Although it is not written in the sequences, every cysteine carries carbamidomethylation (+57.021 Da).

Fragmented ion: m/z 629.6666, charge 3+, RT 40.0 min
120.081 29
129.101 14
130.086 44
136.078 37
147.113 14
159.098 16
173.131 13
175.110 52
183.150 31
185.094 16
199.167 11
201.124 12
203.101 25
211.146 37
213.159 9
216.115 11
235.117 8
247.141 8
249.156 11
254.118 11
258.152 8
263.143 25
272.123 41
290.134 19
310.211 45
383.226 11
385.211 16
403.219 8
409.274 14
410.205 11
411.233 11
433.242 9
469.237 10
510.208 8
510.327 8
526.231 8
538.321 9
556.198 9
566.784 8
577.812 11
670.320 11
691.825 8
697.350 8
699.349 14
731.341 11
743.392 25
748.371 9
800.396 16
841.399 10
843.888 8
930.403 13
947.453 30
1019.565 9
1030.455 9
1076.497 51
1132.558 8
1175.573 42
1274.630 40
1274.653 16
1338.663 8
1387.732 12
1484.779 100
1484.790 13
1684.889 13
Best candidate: TTSLPLVVEFTHESAQK (prob. 99%)
Modifications: none
Elemental formula: C84H135N21O28
Calculated monoisotopic mass: 1885.9785 Da
Matched intensity: 62%
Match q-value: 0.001
Protein: Protein disulfide-isomerase (A0A1Z5KWF5)
Residues: 229-245
Organism: Ornithodoros moubata
Neutral mass: 1885.978 Da
Peak annotations: 1484.78 is y13; 175.11 is a2; 1076.50 is y9; 310.21 is PLV internal; 130.09 is y1-NH3; 1175.57 is y10; 272.12 is b3-H2O; 1274.63 is y11; 211.15 is LP internal; 183.15 is LP-CO internal; 947.45 is y8; 120.08 is immonium F; 203.10 is b2; 290.13 is b3; 185.09 is b2-H2O; 800.40 is y7; 385.21 is b4-H2O; 699.35 is y6; 147.11 is y1; 1684.89 is y15; 201.12 is SL internal; 1387.73 is y12; 213.16 is LV internal; 433.24 is y4; 538.32 is PLVVE internal; 403.22 is b4

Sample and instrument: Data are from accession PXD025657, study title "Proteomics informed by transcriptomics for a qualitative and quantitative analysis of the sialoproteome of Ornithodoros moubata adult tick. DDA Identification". The analysed material came from Ornithodoros moubata. Sample details: material: saliva; time: adult. Peptides were generated by digestion with trypsin. Run on TripleTOF 6600.